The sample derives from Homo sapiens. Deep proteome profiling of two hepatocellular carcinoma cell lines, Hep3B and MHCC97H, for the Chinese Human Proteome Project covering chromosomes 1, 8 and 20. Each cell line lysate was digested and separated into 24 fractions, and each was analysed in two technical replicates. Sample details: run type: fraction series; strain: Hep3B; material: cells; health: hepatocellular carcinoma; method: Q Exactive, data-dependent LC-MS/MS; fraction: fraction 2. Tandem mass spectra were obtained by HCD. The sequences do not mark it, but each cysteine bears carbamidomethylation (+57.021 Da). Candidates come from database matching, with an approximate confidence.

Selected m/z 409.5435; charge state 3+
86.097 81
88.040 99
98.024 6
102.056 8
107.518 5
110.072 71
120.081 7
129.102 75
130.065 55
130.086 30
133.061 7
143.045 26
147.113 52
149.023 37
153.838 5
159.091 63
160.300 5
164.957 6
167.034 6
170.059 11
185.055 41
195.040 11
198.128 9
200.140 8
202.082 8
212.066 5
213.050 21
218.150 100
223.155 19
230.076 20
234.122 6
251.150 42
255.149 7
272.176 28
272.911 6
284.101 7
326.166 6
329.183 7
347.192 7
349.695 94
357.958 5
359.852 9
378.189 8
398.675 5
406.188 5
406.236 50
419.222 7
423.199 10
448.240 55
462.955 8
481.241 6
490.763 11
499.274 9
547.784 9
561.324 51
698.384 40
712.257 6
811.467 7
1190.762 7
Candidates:
* DNWIHITEAK, confident, 99%
Modifications: none
Theoretical neutral mass: 1225.6091 Da
Error: -0.4 ppm
Protein match: Guanine nucleotide exchange factor VAV2 (VAV2, P52735)
Location: 726-735
Organism: Homo sapiens
Precursor neutral mass: 1225.609 Da
Order taken from the database: D1-N2
Annotation:
86.097 81 imm. L/I
88.040 99 a1
98.024 6 ?
102.056 8 imm. E
107.518 5 ?
110.072 71 imm. H
120.081 7 ?
129.102 75 y1-H2O
130.065 55 ?
130.086 30 y1-NH3
133.061 7 ?
143.045 26 ?
147.113 52 y1
149.023 37 ?
153.838 5 ?
159.091 63 imm. W
160.300 5 ?
164.957 6 ?
167.034 6 ?
170.059 11 ?
185.055 41 ?
195.040 11 ?
198.128 9 ?
200.140 8 y2-H2O
202.082 8 a2
212.066 5 b2-H2O
213.050 21 b2-NH3
218.150 100 y2
223.155 19 IH-CO internal
230.076 20 b2
234.122 6 ?
251.150 42 IH internal
255.149 7 ?
272.176 28 ?
272.911 6 ?
284.101 7 ?
326.166 6 ?
329.183 7 y3-H2O
347.192 7 y3
349.695 94 y6(2+)
357.958 5 ?
359.852 9 ?
378.189 8 ?
398.675 5 ?
406.188 5 ?
406.236 50 y7(2+)
419.222 7 ?
423.199 10 ?
448.240 55 y4
462.955 8 ?
481.241 6 HITE internal
490.763 11 y8-NH3(2+)
499.274 9 y8(2+)
547.784 9 y9-NH3(2+)
561.324 51 y5
698.384 40 y6
712.257 6 ?
811.467 7 y7
1190.762 7 ?